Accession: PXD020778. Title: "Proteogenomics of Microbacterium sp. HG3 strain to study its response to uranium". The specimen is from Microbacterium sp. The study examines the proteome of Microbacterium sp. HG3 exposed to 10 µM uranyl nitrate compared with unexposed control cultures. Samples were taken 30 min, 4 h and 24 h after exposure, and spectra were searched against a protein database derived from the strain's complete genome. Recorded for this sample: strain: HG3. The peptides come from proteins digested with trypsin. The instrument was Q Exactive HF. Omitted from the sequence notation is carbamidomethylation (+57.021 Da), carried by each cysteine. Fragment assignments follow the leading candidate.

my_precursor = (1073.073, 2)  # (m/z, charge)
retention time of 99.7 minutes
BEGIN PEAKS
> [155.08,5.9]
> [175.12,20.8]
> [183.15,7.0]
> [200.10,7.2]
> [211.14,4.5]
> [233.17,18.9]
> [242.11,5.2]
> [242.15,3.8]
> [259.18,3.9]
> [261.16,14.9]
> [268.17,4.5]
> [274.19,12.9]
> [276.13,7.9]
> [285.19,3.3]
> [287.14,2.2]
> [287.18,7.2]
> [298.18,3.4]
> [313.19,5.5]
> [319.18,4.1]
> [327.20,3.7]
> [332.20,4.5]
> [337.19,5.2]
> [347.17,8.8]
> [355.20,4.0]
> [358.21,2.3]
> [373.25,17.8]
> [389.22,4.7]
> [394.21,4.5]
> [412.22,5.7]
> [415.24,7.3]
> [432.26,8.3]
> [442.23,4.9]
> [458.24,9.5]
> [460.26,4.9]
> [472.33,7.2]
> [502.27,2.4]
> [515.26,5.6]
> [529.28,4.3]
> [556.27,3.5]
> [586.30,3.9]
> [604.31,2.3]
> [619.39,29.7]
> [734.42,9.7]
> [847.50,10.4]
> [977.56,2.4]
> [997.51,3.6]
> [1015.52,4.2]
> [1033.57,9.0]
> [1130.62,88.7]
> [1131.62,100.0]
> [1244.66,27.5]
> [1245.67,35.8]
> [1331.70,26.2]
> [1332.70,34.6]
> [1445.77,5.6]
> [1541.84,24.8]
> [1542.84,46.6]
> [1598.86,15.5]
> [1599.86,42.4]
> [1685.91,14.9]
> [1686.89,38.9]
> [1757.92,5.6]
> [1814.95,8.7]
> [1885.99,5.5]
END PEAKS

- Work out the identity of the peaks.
  1131.62 y10 iso1; 1130.62 y10; 1245.67 y11 iso1; 1332.70 y12 iso1; 619.39 y5; 1244.66 y11; 1331.70 y12; 1541.84 y14; 175.12 y1; 233.17 a2; 373.25 y3; 1598.86 y15; 261.16 b2; 274.19 y2; 847.50 y7; 734.42 y6; 1033.57 y9; 347.17 int. FAGA; 432.26 a5; 276.13 int. FAG; 200.10 int. AGA; 472.33 y4; 183.15 int. PL-CO; 155.08 int. GP; 412.22 int. PLSN; 242.11 int. SGP; 460.26 b5; 389.22 b4; 211.14 int. PL; 332.20 b3; 268.17 int. GPL; 529.28 b6-H2O; 1015.52 b11; 355.20 int. SGPL; 586.30 b7-H2O; 997.51 b11-H2O; 298.18 int. PLS; 604.31 b7; 287.14 int. AGAS

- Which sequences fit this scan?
  LFAGASGPLSNPGEIDFVVVR
ID confidence: very strong
Not ruled out: none found

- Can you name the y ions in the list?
  y1, y2, y3, y4, y5, y6, y7, y9, y10, y11, y12, y14 and y15.

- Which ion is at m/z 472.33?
  m/z 472.33 is assigned as y4, that is, the last 4 residues (VVVR), charge 1+.

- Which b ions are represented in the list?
  b2, b3, b4, b5, b7 and b11.

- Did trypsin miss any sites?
  There are none.